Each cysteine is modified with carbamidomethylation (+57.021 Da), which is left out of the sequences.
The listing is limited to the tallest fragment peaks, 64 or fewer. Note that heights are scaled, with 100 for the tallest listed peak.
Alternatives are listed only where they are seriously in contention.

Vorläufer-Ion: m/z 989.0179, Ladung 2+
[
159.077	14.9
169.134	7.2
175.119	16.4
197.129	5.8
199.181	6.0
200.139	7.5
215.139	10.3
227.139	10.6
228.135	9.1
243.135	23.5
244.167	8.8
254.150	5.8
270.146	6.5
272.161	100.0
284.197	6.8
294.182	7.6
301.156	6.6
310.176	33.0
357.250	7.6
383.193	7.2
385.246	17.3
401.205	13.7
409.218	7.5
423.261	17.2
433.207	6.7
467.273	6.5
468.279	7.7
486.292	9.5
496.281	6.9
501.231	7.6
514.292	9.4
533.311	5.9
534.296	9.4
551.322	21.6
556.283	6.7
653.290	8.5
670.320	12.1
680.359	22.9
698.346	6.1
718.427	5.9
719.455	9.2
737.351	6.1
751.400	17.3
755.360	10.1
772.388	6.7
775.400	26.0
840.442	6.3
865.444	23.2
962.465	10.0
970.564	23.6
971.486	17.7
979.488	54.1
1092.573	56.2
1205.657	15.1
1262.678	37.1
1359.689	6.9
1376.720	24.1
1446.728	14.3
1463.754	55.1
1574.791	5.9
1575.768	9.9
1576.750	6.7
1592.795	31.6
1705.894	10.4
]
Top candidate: TGILESNGLLNNAEQLYK (prob. 99%)
Mass error: -0.1 ppm; Bonds covered: 15 of 17; From protein: Strictosidine synthase conserved region domain-containing protein (A0A8R2APC6); Residues: 50-67; Organism: Bombyx mori; Neutral mass: 1976.021 Da; Residues the ladder does not order: T1-G2, Y17-K18
Fragment ions:
159.077,b2
200.139,internal-LN-CO
215.139,internal-LE-CO
228.135,internal-LN
243.135,internal-LE
244.167,a3
254.150,b3-H2O
272.161,b3
284.197,internal-GIL
310.176,y2
357.250,a4
385.246,b4
423.261,y3
486.292,a5
496.281,b5-H2O
514.292,b5
533.311,y4-H2O
534.296,y4-NH3
551.322,y4
680.359,y5
751.400,y6
755.360,b8-NH3
772.388,b8
865.444,y7
962.465,y8-NH3
979.488,y8
1092.573,y9
1205.657,y10
1262.678,y11
1359.689,y12-NH3
1376.720,y12
1446.728,y13-NH3
1463.754,y13
1574.791,y14-H2O
1575.768,y14-NH3
1592.795,y14
1705.894,y15

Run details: organism=Bombyx mori. Sample details: material: whole animal; time: egg, freshly laid (white); stage: egg. The protease here was trypsin. The instrument was Orbitrap Exploris 480, and the fragmentation method was HCD.